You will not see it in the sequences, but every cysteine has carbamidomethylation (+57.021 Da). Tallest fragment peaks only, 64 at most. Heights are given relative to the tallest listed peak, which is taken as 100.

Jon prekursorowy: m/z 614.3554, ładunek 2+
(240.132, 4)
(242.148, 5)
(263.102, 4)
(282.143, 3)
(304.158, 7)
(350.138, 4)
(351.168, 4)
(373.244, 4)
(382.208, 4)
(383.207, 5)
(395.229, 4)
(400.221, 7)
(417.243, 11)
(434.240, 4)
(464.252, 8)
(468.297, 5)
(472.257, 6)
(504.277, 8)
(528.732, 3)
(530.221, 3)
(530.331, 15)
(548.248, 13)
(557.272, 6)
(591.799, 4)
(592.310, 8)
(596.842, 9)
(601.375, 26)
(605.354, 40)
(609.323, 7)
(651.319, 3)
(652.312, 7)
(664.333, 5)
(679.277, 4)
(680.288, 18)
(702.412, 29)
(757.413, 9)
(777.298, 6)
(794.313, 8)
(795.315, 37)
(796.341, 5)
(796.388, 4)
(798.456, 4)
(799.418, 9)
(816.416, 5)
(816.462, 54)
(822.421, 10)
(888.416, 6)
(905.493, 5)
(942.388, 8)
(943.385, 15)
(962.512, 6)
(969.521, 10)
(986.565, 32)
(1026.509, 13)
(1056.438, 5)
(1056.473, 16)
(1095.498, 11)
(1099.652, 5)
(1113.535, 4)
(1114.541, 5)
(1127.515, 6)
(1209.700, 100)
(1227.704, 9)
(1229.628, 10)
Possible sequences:
1. QLGLNTAIIER, 0.99
Mods: none
Error: -1.7 ppm
Matched intensity: 39%
Backbone bonds with an ion: 8 of 10
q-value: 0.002
Protein: Dihydrolipoyl dehydrogenase (CCNA_01805, A0A0H3C955)
Residues: 25-35
Species: Caulobacter vibrioides
Specificity: one end was not made by the enzyme
Order not shown by the fragments: G3-L4, E10-R11
Ions assigned:
* 242.148 = b2+
* 282.143 = b3-NH3+
* 304.158 = y2+
* 395.229 = b4-NH3+
* 400.221 = y3-NH3+
* 417.243 = y3+
* 530.331 = y4+
* 601.375 = y5+
* 605.354 = prec-H2O++
* 609.323 = b6-H2O+
* 702.412 = y6+
* 798.456 = y7-H2O+
* 799.418 = y7-NH3+
* 816.462 = y7+
* 969.521 = y9-NH3+
* 986.565 = y9+
* 1099.652 = y10+
* 1227.704 = prec+

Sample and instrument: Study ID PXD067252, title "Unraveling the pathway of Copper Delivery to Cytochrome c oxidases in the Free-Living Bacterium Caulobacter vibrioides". The sample was taken from Caulobacter vibrioides NA1000. Conditions of this sample: strain: NA1000; material: whole cells. The proteins underwent trypsin digestion. Instrument used: timsTOF Pro.